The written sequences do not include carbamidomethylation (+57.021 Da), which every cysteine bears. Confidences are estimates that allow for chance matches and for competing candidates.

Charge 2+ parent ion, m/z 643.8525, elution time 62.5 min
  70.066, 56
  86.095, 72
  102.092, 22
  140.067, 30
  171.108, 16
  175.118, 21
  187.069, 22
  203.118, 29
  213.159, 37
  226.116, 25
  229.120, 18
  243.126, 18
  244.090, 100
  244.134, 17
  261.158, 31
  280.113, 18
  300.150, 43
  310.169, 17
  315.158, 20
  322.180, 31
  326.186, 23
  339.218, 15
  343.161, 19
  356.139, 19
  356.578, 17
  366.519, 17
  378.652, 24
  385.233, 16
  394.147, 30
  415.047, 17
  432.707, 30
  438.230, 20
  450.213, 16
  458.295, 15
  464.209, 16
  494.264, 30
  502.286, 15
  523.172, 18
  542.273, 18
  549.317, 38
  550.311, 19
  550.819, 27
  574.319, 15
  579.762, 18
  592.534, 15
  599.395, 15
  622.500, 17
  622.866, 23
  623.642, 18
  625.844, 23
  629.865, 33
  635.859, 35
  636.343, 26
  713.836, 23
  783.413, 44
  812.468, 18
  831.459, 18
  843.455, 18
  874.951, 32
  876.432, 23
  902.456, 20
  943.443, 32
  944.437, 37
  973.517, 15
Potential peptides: none found
Measured neutral mass: 1285.690 Da

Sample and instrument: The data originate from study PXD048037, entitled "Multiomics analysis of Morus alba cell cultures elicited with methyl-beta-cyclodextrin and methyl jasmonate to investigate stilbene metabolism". Organism(s): Morus alba. The sample: material: suspension culture cells; extract: total protein, phenol extraction, tryptic digest. The proteins underwent trypsin digestion. Precursors were fragmented using CID; instrument: 6550 iFunnel Q-TOF LC/MS.